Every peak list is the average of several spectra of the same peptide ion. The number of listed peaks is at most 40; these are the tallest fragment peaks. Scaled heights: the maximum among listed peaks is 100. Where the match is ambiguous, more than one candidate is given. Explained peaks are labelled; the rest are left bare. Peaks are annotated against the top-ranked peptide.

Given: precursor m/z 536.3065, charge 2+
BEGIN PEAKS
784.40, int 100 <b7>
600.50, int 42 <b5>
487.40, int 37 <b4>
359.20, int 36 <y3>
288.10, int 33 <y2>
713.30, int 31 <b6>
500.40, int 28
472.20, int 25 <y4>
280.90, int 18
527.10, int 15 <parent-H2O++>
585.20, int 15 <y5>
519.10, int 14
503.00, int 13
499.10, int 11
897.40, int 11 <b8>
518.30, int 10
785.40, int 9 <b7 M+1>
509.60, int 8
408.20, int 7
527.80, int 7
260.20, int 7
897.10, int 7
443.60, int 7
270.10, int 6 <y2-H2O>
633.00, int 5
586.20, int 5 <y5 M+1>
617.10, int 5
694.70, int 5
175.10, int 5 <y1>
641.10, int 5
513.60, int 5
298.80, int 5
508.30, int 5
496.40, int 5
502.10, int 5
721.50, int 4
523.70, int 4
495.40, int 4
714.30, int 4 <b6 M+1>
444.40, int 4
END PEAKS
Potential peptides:
1. DHPHLLALR (98%)
Modifications: none | Formula: C48H78N16O12 | Intensity explained: 65% | Bond coverage: 5 of 8 | Source protein: Uncharacterized transcriptional regulatory protein C25B8.11 (SPAC25B8.11, Q9UTA7) | Position in protein: 609-617 | Species: Schizosaccharomyces pombe | Stretches of unproven order: D1-H4

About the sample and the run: Species sampled: Schizosaccharomyces pombe. Frag. method: CID. Fragments were measured at unit resolution, so match them within 0.5 m/z.